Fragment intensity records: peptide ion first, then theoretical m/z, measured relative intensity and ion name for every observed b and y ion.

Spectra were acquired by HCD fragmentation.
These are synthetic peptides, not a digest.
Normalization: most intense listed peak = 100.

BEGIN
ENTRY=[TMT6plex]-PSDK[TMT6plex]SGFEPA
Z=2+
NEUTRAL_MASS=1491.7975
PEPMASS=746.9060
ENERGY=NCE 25
MZ;RelativeIntensity;ion
187.108;9;y2
414.255;1;b2
487.290;2;b5++
515.800;2;b6++
529.282;15;b3
589.335;8;b7++
653.856;100;b8++
702.382;7;b9++
964.530;7;y7
1306.704;3;b8
END

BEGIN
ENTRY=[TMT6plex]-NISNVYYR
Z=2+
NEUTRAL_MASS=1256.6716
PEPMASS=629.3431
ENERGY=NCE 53
MZ;RelativeIntensity;ion
175.119;92;y1
338.182;10;y2
344.213;100;b1
457.297;42;b2
501.246;5;y3
544.329;37;b3
600.314;3;y4
658.372;46;b4
757.441;2;b5
801.389;2;y6
END

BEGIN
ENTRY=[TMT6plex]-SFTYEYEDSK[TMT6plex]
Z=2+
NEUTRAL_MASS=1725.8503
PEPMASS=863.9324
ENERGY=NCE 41
MZ;RelativeIntensity;ion
317.202;99;b1
376.276;29;y1
463.308;100;y2
464.271;52;b2
565.318;65;b3
578.335;23;y3
707.377;12;y4
728.382;29;b4
857.424;43;b5
870.441;17;y5
999.483;7;y6
1020.488;9;b6
1149.530;6;b7
1162.547;5;y7
1263.594;2;y8
1264.557;10;b8
END

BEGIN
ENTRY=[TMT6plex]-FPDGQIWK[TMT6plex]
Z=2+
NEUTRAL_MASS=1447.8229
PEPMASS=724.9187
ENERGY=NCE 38
MZ;RelativeIntensity;ion
376.276;51;y1
377.239;100;b1
474.291;3;b2
536.803;4;y7++
562.355;60;y2
589.318;44;b3
646.340;4;b4
675.439;17;y3
774.398;20;b5
803.498;3;y4
860.519;32;y5
887.482;10;b6
975.546;4;y6
1072.599;39;y7
END

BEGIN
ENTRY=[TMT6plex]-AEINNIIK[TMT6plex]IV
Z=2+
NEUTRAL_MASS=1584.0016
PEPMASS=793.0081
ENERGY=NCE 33
MZ;RelativeIntensity;ion
231.170;4;y2
301.207;16;b1
430.250;30;b2
543.334;15;b3
588.428;23;y3
657.377;10;b4
677.927;100;b8++
701.512;19;y4
734.469;77;b9++
771.420;17;b5
814.596;6;y5
884.504;17;b6
928.639;5;y6
997.588;12;b7
1042.682;9;y7
1155.766;7;y8
1284.809;4;y9
END

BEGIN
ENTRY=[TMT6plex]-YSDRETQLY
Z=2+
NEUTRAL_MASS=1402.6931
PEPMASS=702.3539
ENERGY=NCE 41
MZ;RelativeIntensity;ion
182.081;28;y1
295.165;9;y2
376.200;19;b4++
393.234;33;b1
405.211;5;y6++
440.722;6;b5++
480.266;21;b2
491.246;15;b6++
555.275;30;b7++
595.292;100;b3
611.817;12;b8++
809.415;64;y6
924.442;16;y7
981.484;16;b6
1011.474;36;y8
1109.542;9;b7
END

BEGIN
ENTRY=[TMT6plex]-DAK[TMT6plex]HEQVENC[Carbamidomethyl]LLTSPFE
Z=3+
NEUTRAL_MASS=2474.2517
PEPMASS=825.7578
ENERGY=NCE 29
MZ;RelativeIntensity;ion
148.060;2;y1
295.129;26;y2
345.197;8;b1
392.182;100;y3
479.214;25;y4
520.300;6;b5++
584.330;14;b6++
633.864;13;b7++
698.385;21;b8++
755.407;24;b9++
835.422;57;b10++
891.964;86;b11++
948.506;76;b12++
999.030;20;b13++
1042.546;25;b14++
END

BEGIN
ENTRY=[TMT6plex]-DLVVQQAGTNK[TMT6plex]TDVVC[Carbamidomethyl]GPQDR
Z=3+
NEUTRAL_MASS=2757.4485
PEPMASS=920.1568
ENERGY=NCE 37
MZ;RelativeIntensity;ion
175.119;70;y1
290.146;5;y2
345.197;78;b1
458.281;68;b2
515.257;12;y4
557.350;100;b3
572.279;26;y5
656.418;61;b4
732.309;26;y6
752.393;13;y11++
784.477;33;b5
806.975;11;b11++
809.414;7;y12++
831.378;17;y7
857.499;4;b12++
859.938;5;y13++
888.449;20;y14++
912.535;16;b6
915.012;48;b13++
923.968;17;y15++
930.446;57;y8
964.546;18;b14++
983.572;11;b7
987.997;8;y16++
1014.081;12;b15++
1040.594;4;b8
1045.473;11;y9
1052.026;13;y17++
1094.096;7;b16++
1101.560;21;y18++
1122.607;4;b17++
1141.641;4;b9
1146.521;12;y10
1151.095;8;y19++
1207.637;7;y20++
1255.684;5;b10
1292.676;11;b20++
END